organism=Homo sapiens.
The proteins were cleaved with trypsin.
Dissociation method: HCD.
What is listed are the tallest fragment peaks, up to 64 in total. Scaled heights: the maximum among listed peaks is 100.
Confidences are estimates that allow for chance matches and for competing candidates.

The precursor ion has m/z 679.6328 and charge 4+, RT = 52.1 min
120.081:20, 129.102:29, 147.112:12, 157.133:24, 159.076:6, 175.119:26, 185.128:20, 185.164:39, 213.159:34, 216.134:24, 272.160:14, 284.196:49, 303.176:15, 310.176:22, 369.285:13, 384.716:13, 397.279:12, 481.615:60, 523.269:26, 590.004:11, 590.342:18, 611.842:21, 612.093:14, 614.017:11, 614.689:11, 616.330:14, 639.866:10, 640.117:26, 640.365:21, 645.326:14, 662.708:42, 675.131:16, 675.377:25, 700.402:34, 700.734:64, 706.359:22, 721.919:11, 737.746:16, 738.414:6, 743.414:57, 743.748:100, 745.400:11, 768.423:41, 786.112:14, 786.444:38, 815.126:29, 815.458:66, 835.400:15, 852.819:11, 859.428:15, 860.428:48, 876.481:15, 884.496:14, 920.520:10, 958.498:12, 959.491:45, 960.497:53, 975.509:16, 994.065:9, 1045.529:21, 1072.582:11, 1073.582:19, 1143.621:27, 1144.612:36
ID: SAISKEIFAPLDERMLGAVQVKRR via the M+1 peak - 90%
Modified residues: none
Molecular formula: C119H204N36O34S
Explained intensity: 48%
Order not shown by the fragments: S1-A2, P10-D12, E13-R23
Peak identities: 175.119 (y1) | 721.919 (y12(2+)) | 481.615 (y12(3+)) | 884.496 (y15(2+)) | 590.004 (y15(3+)) | 662.708 (y17(3+)) | 700.402 (y18(3+)) | 743.414 (y19(3+)) | 786.112 (y20(3+)) | 815.126 (y21(3+)) | 852.819 (y22(3+)) | 639.866 (y22(4+)) | 159.076 (b2) | 272.160 (b3) | 616.330 (b6) | 876.481 (b8) | 675.131 (precursor-NH3(4+)) | 120.081 (immonium F) | 590.342 (y15(3+) isotope) | 640.117 (y22(4+) isotope) | 640.365 (y22(4+) 2nd isotope) | 675.377 (precursor-NH3(4+) isotope) | 700.734 (y18(3+) isotope) | 743.748 (y19(3+) isotope) | 786.444 (y20(3+) isotope) | 815.458 (y21(3+) isotope)